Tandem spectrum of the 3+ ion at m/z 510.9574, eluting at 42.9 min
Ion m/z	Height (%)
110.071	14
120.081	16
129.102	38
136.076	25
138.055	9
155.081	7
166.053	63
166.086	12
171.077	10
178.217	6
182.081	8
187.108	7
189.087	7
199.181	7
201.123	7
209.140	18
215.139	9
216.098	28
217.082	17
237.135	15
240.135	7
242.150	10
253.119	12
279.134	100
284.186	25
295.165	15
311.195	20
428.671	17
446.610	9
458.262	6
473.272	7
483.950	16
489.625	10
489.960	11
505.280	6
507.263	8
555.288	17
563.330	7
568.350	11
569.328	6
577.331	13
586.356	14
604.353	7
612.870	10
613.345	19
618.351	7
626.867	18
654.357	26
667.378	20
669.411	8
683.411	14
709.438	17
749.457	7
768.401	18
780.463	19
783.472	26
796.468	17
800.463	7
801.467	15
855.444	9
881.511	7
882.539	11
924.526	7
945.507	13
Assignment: KESKLPGDKGLVLM(ox), probability 0.99
Formula: C67H119N17O21S
Precursor mass error: +1.1 ppm
Share of listed intensity explained: 33%
Cleavages seen: 6 of 13
Protein match: Calnexin (CANX, P27824)
Residues: 110-123
Fragment annotation: [(166.053, "y1"), (279.134, "y2"), (945.507, "y9"), (473.272, "b4"), (586.356, "b5"), (683.411, "b6"), (577.331, "b11 2+"), (626.867, "b12 2+"), (215.139, "y2-CH4SO"), (881.511, "y9-CH4SO"), (240.135, "b2-H2O"), (568.350, "b5-H2O"), (569.328, "b5-NH3"), (618.351, "b12-NH3 2+"), (489.625, "prec-CH4SO 3+"), (505.280, "prec-NH3 3+"), (458.262, "internal-ESKL"), (489.960, "prec-CH4SO 3+ M+1")]

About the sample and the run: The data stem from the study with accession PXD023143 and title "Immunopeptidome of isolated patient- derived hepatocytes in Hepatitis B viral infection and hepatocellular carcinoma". Biological source: Homo sapiens. Recorded for this sample: extract: HLA-I bound peptides (immunoprecipitation). Measurement was carried out with no protease digestion. Note that the data were acquired on Orbitrap Fusion Lumos with HCD fragmentation.